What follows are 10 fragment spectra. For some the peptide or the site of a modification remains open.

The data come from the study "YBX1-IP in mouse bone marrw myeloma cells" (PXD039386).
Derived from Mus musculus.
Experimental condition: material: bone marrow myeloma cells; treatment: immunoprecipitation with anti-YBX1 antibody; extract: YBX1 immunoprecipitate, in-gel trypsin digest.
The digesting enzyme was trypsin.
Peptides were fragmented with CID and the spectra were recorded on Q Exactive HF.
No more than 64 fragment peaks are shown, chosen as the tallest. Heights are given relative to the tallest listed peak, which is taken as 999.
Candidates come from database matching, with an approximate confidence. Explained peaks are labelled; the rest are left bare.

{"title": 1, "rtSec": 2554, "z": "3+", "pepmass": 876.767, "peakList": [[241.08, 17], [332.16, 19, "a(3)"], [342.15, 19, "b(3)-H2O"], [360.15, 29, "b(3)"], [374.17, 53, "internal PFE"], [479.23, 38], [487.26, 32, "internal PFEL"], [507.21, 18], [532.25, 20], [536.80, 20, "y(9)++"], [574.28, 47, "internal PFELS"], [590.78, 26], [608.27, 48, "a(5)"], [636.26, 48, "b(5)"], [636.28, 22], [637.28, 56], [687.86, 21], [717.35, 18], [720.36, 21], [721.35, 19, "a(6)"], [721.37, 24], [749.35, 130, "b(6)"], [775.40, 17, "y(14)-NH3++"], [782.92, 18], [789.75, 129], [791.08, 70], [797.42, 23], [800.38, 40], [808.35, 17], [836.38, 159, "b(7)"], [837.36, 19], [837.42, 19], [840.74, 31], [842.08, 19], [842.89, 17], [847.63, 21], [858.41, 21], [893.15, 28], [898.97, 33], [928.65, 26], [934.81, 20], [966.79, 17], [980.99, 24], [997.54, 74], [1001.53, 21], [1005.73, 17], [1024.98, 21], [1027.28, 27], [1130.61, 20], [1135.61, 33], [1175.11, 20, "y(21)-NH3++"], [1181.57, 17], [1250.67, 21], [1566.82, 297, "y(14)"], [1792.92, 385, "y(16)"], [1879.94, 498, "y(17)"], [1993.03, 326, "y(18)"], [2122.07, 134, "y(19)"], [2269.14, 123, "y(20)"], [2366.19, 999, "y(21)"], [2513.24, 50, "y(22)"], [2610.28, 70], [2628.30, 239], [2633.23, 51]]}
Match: DFPFELSPEPPE[Carbamidomethyl]GGPPGPWILHR, very weak / DFPFELSPEPPEGGPPGPWILH[Carbamidomethyl]R, very weak
Measured neutral mass: 2627.279 Da

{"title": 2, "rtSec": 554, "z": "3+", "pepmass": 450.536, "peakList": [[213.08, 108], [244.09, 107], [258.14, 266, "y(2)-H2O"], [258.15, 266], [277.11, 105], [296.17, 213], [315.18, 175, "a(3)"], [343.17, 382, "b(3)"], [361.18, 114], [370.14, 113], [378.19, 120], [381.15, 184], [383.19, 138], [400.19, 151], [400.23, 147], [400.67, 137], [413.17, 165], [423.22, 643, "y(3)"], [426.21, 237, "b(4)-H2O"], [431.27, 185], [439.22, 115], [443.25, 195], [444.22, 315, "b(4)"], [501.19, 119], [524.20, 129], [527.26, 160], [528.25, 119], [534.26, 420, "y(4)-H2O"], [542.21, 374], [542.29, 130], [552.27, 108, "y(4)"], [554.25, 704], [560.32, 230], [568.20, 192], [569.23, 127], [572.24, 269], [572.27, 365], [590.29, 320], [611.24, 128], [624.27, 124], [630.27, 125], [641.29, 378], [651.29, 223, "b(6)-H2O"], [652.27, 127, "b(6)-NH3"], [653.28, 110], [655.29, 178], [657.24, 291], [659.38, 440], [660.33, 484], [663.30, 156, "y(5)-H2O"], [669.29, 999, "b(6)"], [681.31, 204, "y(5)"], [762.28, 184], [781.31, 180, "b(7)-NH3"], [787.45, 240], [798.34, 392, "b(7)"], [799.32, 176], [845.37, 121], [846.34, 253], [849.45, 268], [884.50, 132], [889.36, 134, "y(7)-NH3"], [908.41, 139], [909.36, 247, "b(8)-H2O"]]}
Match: RGETE[Dehydrated]NEEFEK, moderate / RGET[Dehydrated]ENEEFEK, very weak
Measured neutral mass: 1348.586 Da

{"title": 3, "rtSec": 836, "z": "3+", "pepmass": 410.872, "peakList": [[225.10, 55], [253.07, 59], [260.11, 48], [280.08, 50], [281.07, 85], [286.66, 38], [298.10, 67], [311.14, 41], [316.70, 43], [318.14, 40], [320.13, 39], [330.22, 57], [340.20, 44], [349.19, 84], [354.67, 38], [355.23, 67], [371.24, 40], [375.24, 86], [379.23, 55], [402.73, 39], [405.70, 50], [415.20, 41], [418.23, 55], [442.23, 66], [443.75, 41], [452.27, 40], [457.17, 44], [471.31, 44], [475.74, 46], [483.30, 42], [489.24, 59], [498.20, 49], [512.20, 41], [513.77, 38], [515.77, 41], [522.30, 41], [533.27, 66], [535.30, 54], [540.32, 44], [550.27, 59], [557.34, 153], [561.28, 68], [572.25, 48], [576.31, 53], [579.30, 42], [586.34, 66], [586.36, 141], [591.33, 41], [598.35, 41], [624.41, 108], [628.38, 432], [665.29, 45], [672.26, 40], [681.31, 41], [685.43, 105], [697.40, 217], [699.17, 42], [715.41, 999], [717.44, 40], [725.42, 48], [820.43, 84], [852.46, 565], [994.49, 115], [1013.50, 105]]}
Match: no peptide assigned
Measured neutral mass: 1229.594 Da

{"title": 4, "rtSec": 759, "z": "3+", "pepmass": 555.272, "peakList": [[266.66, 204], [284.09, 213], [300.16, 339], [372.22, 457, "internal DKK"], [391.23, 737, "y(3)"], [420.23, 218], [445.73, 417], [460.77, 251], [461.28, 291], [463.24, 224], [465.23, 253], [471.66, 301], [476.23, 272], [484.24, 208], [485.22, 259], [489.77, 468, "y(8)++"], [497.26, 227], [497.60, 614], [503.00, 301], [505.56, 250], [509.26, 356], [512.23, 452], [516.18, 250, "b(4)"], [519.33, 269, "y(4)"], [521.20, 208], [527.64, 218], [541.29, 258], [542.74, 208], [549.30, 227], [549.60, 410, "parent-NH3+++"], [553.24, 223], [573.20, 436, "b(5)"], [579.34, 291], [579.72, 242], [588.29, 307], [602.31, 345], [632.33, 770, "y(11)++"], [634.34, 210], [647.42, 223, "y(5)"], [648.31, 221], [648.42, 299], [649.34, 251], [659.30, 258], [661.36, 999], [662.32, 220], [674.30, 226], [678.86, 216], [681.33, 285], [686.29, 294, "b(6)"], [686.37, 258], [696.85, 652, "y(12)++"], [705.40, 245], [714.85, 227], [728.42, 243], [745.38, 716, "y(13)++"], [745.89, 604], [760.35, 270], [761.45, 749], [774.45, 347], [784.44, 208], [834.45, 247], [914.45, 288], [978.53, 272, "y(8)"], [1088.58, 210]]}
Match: [Carbamyl]-MPEDGLSEDKKPFK, strong
PTMs: carbamylation on the N-terminus
Calculated monoisotopic mass: 1662.7923 Da
Matched intensity: 28%
Bond coverage: 9 of 13
Measured neutral mass: 1662.794 Da
Residues whose order the peaks leave open: S7-D9, P12-K14

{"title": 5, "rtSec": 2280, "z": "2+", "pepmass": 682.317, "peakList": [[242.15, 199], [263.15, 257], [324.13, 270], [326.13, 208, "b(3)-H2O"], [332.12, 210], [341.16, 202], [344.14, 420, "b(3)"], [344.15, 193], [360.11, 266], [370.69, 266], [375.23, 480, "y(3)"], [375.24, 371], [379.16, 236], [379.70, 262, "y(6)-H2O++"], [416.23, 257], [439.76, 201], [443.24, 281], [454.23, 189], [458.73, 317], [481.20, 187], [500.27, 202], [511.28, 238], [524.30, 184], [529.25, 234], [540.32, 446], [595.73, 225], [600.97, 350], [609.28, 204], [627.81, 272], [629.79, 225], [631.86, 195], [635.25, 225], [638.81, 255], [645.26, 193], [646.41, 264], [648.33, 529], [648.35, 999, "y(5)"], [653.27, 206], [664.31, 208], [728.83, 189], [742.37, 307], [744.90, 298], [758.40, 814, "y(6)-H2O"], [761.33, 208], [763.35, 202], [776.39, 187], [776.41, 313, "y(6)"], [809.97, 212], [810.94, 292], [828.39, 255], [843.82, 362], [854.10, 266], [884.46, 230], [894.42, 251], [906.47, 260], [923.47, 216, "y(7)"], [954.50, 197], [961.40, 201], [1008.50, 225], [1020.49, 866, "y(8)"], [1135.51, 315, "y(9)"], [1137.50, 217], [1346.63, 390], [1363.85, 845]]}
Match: DLDD[Dehydrated]FQSWLSR, strong
PTMs: dehydration on D4
Calculated monoisotopic mass: 1362.6204 Da
Matched intensity: 26%
Bond coverage: 6 of 10
Measured neutral mass: 1362.619 Da
Residues whose order the peaks leave open: D1-L2, S7-W8, L9-R11

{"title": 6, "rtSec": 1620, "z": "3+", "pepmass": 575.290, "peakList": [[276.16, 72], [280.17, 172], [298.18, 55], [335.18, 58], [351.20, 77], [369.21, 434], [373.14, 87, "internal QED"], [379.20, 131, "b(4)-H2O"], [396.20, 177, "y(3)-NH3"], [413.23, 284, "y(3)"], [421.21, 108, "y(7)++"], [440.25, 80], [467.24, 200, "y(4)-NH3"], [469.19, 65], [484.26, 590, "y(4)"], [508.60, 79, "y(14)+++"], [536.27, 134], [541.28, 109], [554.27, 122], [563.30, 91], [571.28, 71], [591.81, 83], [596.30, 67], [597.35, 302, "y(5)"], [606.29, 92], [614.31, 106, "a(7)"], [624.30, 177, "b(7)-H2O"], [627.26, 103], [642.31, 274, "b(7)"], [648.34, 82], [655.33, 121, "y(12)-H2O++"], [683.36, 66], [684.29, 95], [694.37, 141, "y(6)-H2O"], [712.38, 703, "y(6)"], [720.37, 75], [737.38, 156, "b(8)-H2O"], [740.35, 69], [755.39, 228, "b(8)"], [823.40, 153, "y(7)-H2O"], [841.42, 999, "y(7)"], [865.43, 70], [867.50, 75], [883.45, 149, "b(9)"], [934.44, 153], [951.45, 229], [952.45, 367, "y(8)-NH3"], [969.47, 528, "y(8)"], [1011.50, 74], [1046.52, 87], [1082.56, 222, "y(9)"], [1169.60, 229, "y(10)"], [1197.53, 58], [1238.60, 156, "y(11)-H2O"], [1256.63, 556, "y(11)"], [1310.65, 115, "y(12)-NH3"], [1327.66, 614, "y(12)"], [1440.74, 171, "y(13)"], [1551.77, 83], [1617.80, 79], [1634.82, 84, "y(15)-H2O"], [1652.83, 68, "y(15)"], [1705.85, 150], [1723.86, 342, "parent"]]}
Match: AET[Dehydrated]LASSLQEDLAHTR, weak / AE[Dehydrated]TLASSLQEDLAHTR, very weak
Measured neutral mass: 1722.848 Da

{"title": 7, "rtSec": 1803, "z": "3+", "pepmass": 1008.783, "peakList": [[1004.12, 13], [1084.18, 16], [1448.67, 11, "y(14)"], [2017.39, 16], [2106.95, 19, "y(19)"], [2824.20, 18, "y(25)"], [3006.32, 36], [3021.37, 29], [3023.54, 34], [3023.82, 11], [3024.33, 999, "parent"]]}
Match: LSENNC[Carbamidomethyl]SLDDWEIGAGH[Carbamidomethyl]LSSSAFNSEK, very weak / LSENNC[Carbamidomethyl]SLDDWEIGAGHLSSSAFNSE[Carbamidomethyl]K, very weak
Measured neutral mass: 3023.327 Da

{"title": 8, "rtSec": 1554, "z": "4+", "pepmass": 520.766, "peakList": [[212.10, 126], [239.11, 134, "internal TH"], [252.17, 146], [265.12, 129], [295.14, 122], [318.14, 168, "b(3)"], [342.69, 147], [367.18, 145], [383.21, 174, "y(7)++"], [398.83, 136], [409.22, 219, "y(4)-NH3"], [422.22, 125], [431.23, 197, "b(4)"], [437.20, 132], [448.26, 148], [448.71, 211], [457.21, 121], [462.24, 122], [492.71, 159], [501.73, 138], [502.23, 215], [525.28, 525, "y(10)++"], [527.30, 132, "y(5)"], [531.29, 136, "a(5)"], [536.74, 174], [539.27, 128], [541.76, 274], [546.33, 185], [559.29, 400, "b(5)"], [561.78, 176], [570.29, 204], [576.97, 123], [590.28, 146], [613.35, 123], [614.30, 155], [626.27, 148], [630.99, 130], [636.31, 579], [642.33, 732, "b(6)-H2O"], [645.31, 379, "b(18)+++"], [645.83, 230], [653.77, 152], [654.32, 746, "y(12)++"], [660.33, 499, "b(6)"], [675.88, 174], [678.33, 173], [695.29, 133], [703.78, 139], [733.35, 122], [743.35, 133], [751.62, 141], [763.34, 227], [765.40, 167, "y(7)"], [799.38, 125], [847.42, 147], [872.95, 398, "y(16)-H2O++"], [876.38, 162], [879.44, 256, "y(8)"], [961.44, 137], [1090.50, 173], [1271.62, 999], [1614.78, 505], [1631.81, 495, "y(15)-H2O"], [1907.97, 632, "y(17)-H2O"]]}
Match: AT[Dehydrated]YIQTIEEGINTHTHAAK, weak / ATYIQT[Dehydrated]IEEGINTHTHAAK, very weak / ATYIQTIEE[Dehydrated]GINTHTHAAK, very weak / ATYIQTIE[Dehydrated]EGINTHTHAAK, very weak
Measured neutral mass: 2079.035 Da

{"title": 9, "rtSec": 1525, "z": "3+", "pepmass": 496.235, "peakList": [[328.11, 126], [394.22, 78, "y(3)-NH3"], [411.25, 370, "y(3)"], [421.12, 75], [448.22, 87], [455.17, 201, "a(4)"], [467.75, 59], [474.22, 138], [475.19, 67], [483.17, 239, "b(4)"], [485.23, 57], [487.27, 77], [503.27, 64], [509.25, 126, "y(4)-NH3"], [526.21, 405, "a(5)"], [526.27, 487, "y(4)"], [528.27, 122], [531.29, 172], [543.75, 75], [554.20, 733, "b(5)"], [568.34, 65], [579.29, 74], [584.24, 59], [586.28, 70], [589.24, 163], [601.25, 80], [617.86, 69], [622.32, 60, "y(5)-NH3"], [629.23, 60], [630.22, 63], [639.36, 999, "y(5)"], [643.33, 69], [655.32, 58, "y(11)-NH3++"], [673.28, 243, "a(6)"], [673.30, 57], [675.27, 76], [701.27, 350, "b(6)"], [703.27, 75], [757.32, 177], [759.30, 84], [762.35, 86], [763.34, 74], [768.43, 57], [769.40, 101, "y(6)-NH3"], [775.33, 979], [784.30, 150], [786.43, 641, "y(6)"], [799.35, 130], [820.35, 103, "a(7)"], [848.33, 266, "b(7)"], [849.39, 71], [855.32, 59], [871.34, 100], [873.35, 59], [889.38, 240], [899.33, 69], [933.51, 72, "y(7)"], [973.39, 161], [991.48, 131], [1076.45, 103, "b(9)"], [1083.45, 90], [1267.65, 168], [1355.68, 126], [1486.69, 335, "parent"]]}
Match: C[Carbamidomethyl]PE[Dehydrated]NAFFLDHVR, strong
PTMs: carbamidomethylation on C1 and dehydration on E3
Calculated monoisotopic mass: 1485.6823 Da
Matched intensity: 54%
Bond coverage: 6 of 11
Measured neutral mass: 1485.683 Da
Residues whose order the peaks leave open: C1-N4, H10-R12

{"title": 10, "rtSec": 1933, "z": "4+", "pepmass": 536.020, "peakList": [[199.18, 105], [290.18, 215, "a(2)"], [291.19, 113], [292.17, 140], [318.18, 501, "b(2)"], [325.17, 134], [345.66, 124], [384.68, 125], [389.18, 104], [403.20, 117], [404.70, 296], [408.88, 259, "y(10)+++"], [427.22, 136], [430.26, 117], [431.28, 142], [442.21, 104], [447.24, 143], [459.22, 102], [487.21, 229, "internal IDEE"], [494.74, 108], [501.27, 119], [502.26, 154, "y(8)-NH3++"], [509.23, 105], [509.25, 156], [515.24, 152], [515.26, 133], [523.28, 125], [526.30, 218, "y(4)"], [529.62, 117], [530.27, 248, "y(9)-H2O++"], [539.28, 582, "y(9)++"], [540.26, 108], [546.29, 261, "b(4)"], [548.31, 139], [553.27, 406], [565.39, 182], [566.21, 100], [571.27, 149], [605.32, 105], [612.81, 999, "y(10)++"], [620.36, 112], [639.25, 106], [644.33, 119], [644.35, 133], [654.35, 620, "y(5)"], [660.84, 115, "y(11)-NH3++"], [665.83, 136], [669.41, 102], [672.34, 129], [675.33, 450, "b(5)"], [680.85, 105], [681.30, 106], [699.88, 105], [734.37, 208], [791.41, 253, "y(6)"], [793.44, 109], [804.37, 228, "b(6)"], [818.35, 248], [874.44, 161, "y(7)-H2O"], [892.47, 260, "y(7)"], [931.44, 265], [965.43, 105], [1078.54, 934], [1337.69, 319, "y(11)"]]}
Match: [Carbamidomethyl]-FIIDEELFGQTHQHELK, moderate
Measured neutral mass: 2140.051 Da